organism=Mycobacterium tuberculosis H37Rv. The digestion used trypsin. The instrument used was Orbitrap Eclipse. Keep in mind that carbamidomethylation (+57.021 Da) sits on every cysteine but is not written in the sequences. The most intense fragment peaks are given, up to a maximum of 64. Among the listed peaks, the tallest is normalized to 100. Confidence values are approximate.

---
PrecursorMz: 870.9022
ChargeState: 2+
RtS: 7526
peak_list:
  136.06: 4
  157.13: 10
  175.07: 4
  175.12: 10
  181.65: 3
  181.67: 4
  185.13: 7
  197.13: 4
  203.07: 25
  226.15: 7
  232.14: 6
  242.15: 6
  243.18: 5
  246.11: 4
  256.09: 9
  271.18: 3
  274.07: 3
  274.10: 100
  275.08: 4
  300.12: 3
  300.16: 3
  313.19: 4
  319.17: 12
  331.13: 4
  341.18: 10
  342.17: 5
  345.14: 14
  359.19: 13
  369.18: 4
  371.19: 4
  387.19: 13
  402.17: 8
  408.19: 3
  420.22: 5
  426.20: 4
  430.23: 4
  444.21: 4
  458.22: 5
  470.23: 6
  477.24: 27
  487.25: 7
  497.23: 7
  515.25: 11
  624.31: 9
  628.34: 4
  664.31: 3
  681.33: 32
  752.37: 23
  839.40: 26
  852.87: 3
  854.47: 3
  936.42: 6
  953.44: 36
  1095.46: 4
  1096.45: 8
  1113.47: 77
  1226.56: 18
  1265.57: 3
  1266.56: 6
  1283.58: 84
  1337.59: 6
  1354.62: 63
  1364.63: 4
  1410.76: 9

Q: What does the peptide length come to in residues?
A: It contains 18 residues.

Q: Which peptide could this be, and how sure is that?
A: SDAIAGLCNSAGFGTSGR
Conf.: confident
Alternatives: nothing close

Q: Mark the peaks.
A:
* 157.13 = AI-CO internal
* 175.07 = a2
* 175.12 = y1
* 185.13 = AI internal
* 203.07 = b2
* 232.14 = y2
* 242.15 = IAG internal
* 246.11 = a3
* 256.09 = b3-H2O
* 274.10 = b3
* 300.16 = DAI internal
* 313.19 = AIAG internal
* 319.17 = y3
* 359.19 = a4
* 369.18 = b4-H2O
* 371.19 = DAIA internal
* 387.19 = b4
* 420.22 = y4
* 430.23 = a5
* 458.22 = b5
* 477.24 = y5
* 487.25 = a6
* 497.23 = b6-H2O
* 515.25 = b6
* 624.31 = y6
* 664.31 = y7-NH3
* 681.33 = y7
* 752.37 = y8
* 839.40 = y9
* 936.42 = y10-NH3
* 953.44 = y10
* 1095.46 = y11-H2O
* 1096.45 = y11-NH3
* 1113.47 = y11
* 1226.56 = y12
* 1265.57 = y13-H2O
* 1266.56 = y13-NH3
* 1283.58 = y13
* 1337.59 = y14-NH3
* 1354.62 = y14

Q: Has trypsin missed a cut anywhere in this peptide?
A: Missed cleavages: none.

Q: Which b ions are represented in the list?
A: b2, b3, b4, b5 and b6.